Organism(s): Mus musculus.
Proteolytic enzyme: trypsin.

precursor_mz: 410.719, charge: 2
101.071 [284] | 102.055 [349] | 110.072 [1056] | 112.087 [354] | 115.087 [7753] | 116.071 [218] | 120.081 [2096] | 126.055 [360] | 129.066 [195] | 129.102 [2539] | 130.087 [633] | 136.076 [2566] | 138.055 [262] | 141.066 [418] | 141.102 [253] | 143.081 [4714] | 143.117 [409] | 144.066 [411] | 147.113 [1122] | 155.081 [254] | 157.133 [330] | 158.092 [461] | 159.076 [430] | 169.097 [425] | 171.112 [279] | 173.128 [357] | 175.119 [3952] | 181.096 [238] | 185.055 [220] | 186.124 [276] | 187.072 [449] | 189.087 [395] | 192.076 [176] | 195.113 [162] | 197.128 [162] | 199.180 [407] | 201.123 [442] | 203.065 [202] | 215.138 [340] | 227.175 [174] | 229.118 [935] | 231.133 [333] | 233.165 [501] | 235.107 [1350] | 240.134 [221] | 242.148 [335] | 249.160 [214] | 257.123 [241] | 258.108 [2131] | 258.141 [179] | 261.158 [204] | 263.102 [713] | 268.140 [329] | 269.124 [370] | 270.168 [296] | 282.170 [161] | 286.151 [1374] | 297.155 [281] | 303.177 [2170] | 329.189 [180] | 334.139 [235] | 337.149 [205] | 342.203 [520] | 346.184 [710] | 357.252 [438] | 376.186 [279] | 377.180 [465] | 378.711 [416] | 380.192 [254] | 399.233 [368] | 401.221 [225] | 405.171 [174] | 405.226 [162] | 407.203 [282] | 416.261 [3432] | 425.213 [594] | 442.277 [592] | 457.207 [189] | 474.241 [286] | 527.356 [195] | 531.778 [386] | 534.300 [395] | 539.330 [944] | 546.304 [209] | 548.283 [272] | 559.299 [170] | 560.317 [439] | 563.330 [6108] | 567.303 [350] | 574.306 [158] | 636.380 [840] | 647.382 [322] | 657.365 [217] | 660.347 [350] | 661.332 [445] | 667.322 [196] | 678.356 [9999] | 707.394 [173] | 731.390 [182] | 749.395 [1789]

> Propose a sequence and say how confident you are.
AADFIQR
Est. probability: 0.99

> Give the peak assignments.
678.36 y5, 115.09 a2, 563.33 y4, 143.08 b2, 175.12 y1, 416.26 y3, 303.18 y2, 258.11 b3, 120.08 Imm-F, 749.40 y6, 286.15 y2-NH3, 235.11 int(DF-CO), 263.10 int(DF), 233.17 int(FI-CO), 158.09 y1-NH3, 187.07 int(AD), 661.33 y5-NH3, 159.08 int(AD-CO), 399.23 y3-NH3, 112.09 Imm-R-NH3, 660.35 y5-H2O, 242.15 int(IQ), 101.07 Imm-Q, 376.19 int(DFI), 334.14 int(ADF), 546.30 y4-NH3, 261.16 int(FI), 731.39 y6-H2O, 282.17 y4^2+